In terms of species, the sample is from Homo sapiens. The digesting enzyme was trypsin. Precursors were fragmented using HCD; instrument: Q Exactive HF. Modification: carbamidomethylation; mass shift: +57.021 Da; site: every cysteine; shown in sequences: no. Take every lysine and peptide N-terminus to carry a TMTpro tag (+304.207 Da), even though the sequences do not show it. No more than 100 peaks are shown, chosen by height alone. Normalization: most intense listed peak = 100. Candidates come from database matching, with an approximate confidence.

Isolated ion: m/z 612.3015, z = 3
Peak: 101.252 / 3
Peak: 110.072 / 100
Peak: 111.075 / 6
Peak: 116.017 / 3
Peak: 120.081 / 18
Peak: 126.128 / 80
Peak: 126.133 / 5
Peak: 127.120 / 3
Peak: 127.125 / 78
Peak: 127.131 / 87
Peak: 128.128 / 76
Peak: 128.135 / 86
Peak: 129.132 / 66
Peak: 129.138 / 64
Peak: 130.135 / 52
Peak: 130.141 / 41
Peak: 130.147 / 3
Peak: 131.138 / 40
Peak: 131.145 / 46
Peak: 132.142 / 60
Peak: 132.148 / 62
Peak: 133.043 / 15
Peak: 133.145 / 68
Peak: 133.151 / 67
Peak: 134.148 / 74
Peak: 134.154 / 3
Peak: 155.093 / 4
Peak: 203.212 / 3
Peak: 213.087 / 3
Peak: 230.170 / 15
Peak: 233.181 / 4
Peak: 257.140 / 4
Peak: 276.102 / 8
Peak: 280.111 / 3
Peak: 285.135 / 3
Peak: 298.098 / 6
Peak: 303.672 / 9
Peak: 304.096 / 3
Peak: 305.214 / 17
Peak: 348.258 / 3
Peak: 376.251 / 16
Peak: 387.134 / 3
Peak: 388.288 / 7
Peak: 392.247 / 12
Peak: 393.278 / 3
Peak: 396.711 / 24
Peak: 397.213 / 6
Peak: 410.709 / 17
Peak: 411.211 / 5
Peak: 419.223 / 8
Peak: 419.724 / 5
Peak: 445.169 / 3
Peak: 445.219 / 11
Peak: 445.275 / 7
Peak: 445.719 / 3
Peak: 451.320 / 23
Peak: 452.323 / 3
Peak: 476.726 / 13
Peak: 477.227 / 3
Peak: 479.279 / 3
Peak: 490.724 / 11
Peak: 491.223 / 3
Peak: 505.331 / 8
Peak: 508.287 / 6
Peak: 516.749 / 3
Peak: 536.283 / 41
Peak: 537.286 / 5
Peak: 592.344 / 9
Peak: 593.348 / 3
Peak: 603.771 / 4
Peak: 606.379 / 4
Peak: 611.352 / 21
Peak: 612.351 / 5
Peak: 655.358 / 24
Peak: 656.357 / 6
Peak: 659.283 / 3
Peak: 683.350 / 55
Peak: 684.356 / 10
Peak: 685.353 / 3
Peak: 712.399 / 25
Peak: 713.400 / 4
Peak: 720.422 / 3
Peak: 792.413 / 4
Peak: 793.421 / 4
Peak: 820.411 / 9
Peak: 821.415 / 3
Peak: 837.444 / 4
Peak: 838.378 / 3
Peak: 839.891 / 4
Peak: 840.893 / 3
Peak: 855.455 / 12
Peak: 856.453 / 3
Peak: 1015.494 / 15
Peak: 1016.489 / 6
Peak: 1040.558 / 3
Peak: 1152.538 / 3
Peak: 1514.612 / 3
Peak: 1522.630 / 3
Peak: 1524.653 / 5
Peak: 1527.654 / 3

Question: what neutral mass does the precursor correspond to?
1833.883 Da, from (m/z − 1.00728) × 3.

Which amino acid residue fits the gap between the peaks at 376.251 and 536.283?
Gap of 160.032 observed, consistent with residue mass 160.031 for cysteine (C) with carbamidomethylation.

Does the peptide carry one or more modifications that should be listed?
Yes. Present: methylation on E6.

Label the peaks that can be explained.
451.320: y1 | 712.399: y3 | 855.455: y4 | 1015.494: y5 | 1152.538: y6 | 376.251: b1 | 536.283: b2 | 683.350: b3 | 820.411: b4 | 410.709: b4^2 | 490.724: b5^2 | 837.444: y4-H2O | 419.223: y4-H2O^2 | 603.771: b7-H2O^2 | 348.258: a1 | 508.287: a2 | 655.358: a3 | 792.413: a4 | 257.140: int FH-CO | 276.102: int CE[+14.0157]-CO | 285.135: int FH | 298.098: int HC | 304.096: int CE[+14.0157] | 445.169: int CFH | 110.072: imm H | 120.081: imm F | 133.043: imm C(cam) | 305.214: intact tag | 126.128: tag reporter | 126.133: tag reporter | 127.120: tag reporter | 127.125: tag reporter | 127.131: tag reporter | 128.128: tag reporter | 128.135: tag reporter | 129.132: tag reporter | 129.138: tag reporter | 130.135: tag reporter | 130.141: tag reporter | 130.147: tag reporter | 131.138: tag reporter | 131.145: tag reporter | 132.142: tag reporter | 132.148: tag reporter | 133.145: tag reporter | 133.151: tag reporter | 134.148: tag reporter | 134.154: tag reporter | 111.075: imm H isotope | 411.211: b4^2 isotope | 419.724: y4-H2O^2 isotope | 452.323: y1 isotope | 491.223: b5^2 isotope | 537.286: b2 isotope | 656.357: a3 isotope | 684.356: b3 isotope | 713.400: y3 isotope | 821.415: b4 isotope | 856.453: y4 isotope | 1016.489: y5 isotope

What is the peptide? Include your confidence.
ACFHCE[+14.0157]TCK
Est. probability: 90%

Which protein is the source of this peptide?
LIM and SH3 domain protein 1 (LASP1, Q14847), residues 28 to 36.